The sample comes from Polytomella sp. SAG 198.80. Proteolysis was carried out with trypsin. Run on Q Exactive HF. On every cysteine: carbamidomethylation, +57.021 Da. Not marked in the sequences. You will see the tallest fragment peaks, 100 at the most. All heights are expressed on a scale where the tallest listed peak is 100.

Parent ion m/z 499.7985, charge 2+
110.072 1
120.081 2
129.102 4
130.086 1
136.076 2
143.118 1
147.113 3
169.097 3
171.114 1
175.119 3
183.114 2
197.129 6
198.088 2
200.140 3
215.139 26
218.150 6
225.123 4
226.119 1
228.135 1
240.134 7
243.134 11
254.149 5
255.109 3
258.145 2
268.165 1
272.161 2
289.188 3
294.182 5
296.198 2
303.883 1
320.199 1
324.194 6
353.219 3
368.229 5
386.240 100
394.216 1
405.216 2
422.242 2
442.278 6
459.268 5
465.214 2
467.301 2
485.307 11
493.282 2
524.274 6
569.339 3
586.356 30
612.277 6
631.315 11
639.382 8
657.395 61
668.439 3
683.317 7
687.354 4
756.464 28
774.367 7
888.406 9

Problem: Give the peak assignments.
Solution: 147.113 = y1, 218.150 = y2, 289.188 = y3, 386.240 = y4, 485.307 = y5, 586.356 = y6, 657.395 = y7, 756.464 = y8, 243.134 = b2, 129.102 = y1-H2O, 130.086 = y1-NH3, 200.140 = y2-H2O, 272.161 = y3-NH3, 368.229 = y4-H2O, 639.382 = y7-H2O, 225.123 = b2-H2O, 324.194 = b3-H2O, 215.139 = a2, 143.118 = internal VA-CO, 169.097 = internal PA, 171.114 = internal VA, 197.129 = internal VP, 240.134 = internal PAA, 268.165 = internal VPA

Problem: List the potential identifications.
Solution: ELVATVPAAK - 99%

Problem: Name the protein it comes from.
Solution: Malonyl-CoA:ACP transacylase (MAT) domain-containing protein (PPAR00522_LOCUS7849, A0A6U0V705, Polytomella parva), residues 66 to 75.